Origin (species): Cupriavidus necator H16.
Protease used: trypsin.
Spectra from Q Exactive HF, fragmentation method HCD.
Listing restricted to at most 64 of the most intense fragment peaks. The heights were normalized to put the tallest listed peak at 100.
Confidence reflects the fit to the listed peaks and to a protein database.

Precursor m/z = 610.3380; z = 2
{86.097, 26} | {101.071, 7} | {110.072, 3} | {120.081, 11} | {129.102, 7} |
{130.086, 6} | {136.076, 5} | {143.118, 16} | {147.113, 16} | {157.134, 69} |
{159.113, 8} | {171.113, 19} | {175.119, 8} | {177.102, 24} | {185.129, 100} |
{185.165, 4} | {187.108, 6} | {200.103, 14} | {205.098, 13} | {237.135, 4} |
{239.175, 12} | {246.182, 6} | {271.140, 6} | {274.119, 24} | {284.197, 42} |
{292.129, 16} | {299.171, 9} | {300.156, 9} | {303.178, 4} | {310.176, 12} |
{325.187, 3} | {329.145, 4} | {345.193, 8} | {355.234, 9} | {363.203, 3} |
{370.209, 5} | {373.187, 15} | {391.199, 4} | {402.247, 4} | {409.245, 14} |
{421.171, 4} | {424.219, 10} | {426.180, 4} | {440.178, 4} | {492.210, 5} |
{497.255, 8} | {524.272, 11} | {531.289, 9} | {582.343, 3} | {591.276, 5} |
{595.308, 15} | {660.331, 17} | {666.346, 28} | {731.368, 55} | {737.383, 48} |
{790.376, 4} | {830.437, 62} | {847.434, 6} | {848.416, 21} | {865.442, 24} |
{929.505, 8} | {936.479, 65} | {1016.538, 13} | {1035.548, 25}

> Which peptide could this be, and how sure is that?
1) ALVAQAAADYVK (0.99)

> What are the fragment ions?
86.10: Imm-L/I
101.07: Imm-Q
129.10: y1-H2O
130.09: y1-NH3
136.08: Imm-Y
143.12: internal VA-CO
147.11: y1
157.13: a2
171.11: internal VA
185.13: b2
200.10: internal AQ
246.18: y2
271.14: internal AQA
284.20: b3
299.17: internal VAQ
329.15: internal AAAD
355.23: b4
370.21: internal VAQA
409.25: y3
421.17: internal AADY
424.22: y8-H2O²⁺
524.27: y4
595.31: y5
666.35: y6
737.38: y7
847.43: y8-H2O
848.42: y8-NH3
865.44: y8
936.48: y9
1035.55: y10
Likely also present: GFSVVAEEVQR/2 at m/z 610.82, with y1 175.12, b2 205.10, b3 292.13, y2 303.18, b4 391.20, y3 402.25, y4 531.29, y5 660.33, y6 731.37, y7 830.44, y8 929.51, y9 1016.54